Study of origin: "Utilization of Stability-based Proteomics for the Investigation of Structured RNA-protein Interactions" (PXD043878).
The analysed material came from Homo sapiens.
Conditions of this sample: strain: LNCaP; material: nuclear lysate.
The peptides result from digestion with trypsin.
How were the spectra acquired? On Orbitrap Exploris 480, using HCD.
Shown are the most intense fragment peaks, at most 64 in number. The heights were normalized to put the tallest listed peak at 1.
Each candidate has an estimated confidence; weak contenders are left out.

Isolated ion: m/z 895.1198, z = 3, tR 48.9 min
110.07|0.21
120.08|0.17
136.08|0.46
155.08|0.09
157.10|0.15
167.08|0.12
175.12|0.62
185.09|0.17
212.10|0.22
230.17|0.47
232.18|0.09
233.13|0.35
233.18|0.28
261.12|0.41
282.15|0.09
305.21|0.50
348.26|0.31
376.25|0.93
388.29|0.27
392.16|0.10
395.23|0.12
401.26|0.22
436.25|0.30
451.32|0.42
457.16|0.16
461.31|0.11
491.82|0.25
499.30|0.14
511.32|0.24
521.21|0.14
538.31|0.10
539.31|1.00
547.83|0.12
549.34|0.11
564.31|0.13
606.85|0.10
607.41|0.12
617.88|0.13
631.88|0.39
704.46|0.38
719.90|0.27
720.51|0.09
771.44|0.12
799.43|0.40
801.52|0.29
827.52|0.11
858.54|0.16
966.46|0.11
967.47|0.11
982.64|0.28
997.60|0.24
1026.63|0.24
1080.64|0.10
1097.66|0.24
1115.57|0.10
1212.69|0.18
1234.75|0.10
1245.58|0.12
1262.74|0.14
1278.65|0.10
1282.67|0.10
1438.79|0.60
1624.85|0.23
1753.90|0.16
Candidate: (tmtpro)-AYPYMEGEPEDDVYLK(tmtpro)R, probability 99%
Molecular formula: C109[13C]14H185N23[15N]4O37S
Mass error: -4.5 ppm
Share of listed intensity explained: 56%
Source protein: Large ribosomal subunit protein uL1m (MRPL1, Q9BYD6)
Location: 74-90
Organism: Homo sapiens
Observed mass: 2682.338 Da
Order taken from the database: P3-Y4, G7-E8, P9-E10, V13-Y14, L15-K16
Peak labels: 175.12 = y1, 720.51 = y3, 982.64 = y5, 491.82 = y5 2+, 1097.66 = y6, 549.34 = y6 2+, 1212.69 = y7, 606.85 = y7 2+, 1438.79 = y9, 719.90 = y9 2+, 1624.85 = y11, 1753.90 = y12, 376.25 = b1, 539.31 = b2, 799.43 = b4, 1245.58 = b8, 1080.64 = y6-NH3, 348.26 = a1, 511.32 = a2, 771.44 = a4, 233.13 = internal-YP-CO, 261.12 = internal-YP, 392.16 = internal-PYM, 457.16 = internal-PEDD, 521.21 = internal-PYME, 136.08 = immonium Y, 305.21 = intact tag